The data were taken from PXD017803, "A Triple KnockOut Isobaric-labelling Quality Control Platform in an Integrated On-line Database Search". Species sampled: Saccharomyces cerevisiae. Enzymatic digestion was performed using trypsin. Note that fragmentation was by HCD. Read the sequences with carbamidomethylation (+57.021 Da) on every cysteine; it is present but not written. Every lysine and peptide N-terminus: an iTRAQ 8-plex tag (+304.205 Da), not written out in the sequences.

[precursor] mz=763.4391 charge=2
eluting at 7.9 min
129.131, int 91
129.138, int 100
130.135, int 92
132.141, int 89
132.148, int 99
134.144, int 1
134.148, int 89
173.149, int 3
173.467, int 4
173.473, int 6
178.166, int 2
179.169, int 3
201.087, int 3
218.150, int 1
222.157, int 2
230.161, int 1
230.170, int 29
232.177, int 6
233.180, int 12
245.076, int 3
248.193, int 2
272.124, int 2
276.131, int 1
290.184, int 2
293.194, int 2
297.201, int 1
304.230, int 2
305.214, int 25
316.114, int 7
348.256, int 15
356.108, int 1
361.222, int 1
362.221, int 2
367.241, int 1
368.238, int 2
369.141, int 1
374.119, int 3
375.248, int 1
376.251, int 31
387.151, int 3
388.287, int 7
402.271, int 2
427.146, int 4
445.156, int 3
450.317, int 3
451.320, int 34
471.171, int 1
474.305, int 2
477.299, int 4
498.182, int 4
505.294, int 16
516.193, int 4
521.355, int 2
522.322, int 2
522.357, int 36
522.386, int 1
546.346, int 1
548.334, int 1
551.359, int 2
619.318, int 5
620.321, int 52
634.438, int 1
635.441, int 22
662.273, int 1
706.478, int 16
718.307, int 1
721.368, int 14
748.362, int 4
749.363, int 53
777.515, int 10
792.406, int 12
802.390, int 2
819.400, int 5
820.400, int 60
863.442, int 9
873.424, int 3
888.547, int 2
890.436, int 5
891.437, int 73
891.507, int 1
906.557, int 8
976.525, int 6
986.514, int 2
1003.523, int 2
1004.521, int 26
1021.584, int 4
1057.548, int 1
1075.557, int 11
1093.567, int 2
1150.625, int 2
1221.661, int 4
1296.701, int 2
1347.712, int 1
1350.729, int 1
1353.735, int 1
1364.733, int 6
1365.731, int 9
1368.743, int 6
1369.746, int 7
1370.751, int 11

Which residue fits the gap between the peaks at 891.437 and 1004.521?
They sit 113.084 apart, and that matches leucine or isoleucine (L/I) (residue mass 113.084).

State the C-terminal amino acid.
Lysine, symbol K.

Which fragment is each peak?
* 451.32 = y1
* 522.36 = y2
* 635.44 = y3
* 706.48 = y4
* 777.52 = y5
* 906.56 = y6
* 1021.58 = y7
* 1150.63 = y8
* 376.25 = b1
* 505.29 = b2
* 620.32 = b3
* 749.36 = b4
* 820.40 = b5
* 891.44 = b6
* 1004.52 = b7
* 1075.56 = b8
* 888.55 = y6-H2O
* 802.39 = b5-H2O
* 873.42 = b6-H2O
* 986.51 = b7-H2O
* 1057.55 = b8-H2O
* 348.26 = a1
* 477.30 = a2
* 721.37 = a4
* 792.41 = a5
* 863.44 = a6
* 976.53 = a7
* 272.12 = int EAA
* 316.11 = int DEA
* 356.11 = int EDE-H2O
* 374.12 = int EDE
* 387.15 = int DEAA
* 445.16 = int EDEA
* 305.21 = intact tag

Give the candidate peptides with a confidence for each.
  AEDEAALAK (very high, 99%)

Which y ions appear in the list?
y1, y2, y3, y4, y5, y6, y7 and y8.

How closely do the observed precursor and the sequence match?
Theory gives m/z 763.4377; the error is then +1.8 ppm.

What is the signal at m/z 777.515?
mz=777.515; ion=y5; description=the last 5 residues (AALAK), charge 1+